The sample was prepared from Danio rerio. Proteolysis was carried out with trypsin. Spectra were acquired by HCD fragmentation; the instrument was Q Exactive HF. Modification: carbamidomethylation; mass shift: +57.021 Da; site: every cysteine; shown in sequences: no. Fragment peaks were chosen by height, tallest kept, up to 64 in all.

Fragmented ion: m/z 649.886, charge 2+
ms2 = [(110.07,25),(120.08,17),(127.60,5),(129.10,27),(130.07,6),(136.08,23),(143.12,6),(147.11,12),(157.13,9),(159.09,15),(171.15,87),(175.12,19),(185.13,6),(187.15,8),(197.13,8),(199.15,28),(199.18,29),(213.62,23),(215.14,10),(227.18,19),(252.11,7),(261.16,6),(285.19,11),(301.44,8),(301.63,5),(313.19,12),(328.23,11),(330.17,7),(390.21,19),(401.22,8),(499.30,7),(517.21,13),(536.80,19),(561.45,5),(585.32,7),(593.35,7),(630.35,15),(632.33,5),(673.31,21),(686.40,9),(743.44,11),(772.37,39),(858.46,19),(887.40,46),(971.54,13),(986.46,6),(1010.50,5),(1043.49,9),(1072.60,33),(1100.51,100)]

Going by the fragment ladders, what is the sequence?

A precursor at m/z 649.886 with charge 2+ means a neutral mass of 1297.757 Da.

y ladder (C-terminus first), start = water + proton (19.018):
y1 175.12: +156.10 = R
y3 401.22: +226.10 = maybe E + P; order not shown
y5 630.35: +229.13 = maybe K + T; order not shown
y6 743.44: +113.09 = L/I
y7 858.46: +115.02 = D
y8 971.54: +113.08 = L/I
y9 1072.60: +101.06 = T
From the final y ion to the full peptide (MH+): 226.16 = possibly L/I + L/I

Series: b; read from: N-terminus; start: a proton (1.007):
b2 227.18: +226.17 = possibly L/I + L/I
b3 328.23: +101.05 = T

These singly charged ions give only part of the sequence: {226.17}TLDL{229.13}{226.10}R. Mass does not tell L from I, so L stands for either.

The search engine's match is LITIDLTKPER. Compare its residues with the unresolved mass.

LI accounts for the 226.17 gap (calc. 226.168).
TK accounts for the 229.13 gap (calc. 229.143).
PE accounts for the 226.10 gap (calc. 226.095).
The peptide's calculated mass is 1297.761 Da.

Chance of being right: 99%
Peak annotations: y1 = 175.12, a2 = 199.18, b2 = 227.18, b3 = 328.23, TID internal = 330.17, y3 = 401.22, y9^2 = 536.80, y10^2 = 593.35, y5 = 630.35, y6 = 743.44, y7 = 858.46, y8 = 971.54, y9 = 1072.60